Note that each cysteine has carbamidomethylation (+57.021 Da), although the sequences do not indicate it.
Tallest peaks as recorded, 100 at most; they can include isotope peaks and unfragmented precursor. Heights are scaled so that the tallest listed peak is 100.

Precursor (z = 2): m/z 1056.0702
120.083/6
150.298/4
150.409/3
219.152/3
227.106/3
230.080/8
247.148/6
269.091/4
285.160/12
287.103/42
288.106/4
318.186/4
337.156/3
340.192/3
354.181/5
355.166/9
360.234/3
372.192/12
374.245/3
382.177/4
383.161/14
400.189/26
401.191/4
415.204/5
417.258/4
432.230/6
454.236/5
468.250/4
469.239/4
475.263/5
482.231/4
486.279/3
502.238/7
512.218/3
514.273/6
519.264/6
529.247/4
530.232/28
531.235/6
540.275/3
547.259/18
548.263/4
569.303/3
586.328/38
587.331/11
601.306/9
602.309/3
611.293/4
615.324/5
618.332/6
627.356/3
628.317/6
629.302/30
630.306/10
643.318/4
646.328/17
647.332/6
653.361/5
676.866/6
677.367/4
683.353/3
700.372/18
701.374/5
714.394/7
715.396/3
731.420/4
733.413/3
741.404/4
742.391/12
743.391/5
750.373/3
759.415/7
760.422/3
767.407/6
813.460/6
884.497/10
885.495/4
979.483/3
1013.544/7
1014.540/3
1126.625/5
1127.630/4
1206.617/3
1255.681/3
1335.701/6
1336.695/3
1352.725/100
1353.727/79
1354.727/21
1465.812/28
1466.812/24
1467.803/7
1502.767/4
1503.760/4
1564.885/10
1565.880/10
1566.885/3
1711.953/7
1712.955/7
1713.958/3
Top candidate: DNGLFVLPELEALNPDNLK, 0.98
PTMs: none | Chemical formula: C95H151N23O31 | Precursor mass error: +14.8 ppm | Explained intensity: 86% | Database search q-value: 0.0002 | Taxon: Brochothrix thermosphacta | Stretches of unproven order: D1-N2, P15-D16, N17-K19
Peak assignments: 374.245 is y3, 586.328 is y5, 700.372 is y6, 813.460 is y7, 884.497 is y8, 1013.544 is y9, 1126.625 is y10, 1255.681 is y11, 1352.725 is y12, 676.866 is y12(2+), 1465.812 is y13, 733.413 is y13(2+), 1564.885 is y14, 1711.953 is y15, 230.080 is b2, 287.103 is b3, 400.189 is b4, 547.259 is b5, 646.328 is b6, 759.415 is b7, 569.303 is y5-NH3, 683.353 is y6-NH3, 1335.701 is y12-NH3, 269.091 is b3-H2O, 382.177 is b4-H2O, 383.161 is b4-NH3, 529.247 is b5-H2O, 530.232 is b5-NH3, 628.317 is b6-H2O, 629.302 is b6-NH3, 741.404 is b7-H2O, 742.391 is b7-NH3, 372.192 is a4, 519.264 is a5, 618.332 is a6, 731.420 is a7, 219.152 is int. FV-CO, 227.106 is int. PE, 247.148 is int. FV, 285.160 is int. NGL, 318.186 is int. GLF, 340.192 is int. LPE, 360.234 is int. LFV, 417.258 is int. GLFV, 432.230 is int. NGLF, 469.239 is int. PELE, 540.275 is int. PELEA, 653.361 is int. PELEAL, 120.083 is immonium F, 288.106 is b3 M+1, 401.191 is b4 M+1, 531.235 is b5-NH3 M+1, 548.263 is b5 M+1, 587.331 is y5 M+1, 630.306 is b6-NH3 M+1, 647.332 is b6 M+1, 677.367 is y12(2+) M+1, 701.374 is y6 M+1, 743.391 is b7-NH3 M+1, 760.422 is b7 M+1, 885.495 is y8 M+1, 1014.540 is y9 M+1, 1127.630 is y10 M+1, 1336.695 is y12-NH3 M+1, 1353.727 is y12 M+1, 1354.727 is y12 M+2, 1466.812 is y13 M+1, 1467.803 is y13 M+2, 1565.880 is y14 M+1, 1566.885 is y14 M+2, 1712.955 is y15 M+1, 1713.958 is y15 M+2

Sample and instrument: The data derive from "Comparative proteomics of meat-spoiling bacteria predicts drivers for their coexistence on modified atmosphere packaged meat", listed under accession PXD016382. Recorded for this sample: material: bacterial cells; medium: meat simulation medium; time: exponential growth phase. enzyme=trypsin. Fragmentation was carried out by HCD, with Q Exactive HF-X as the instrument.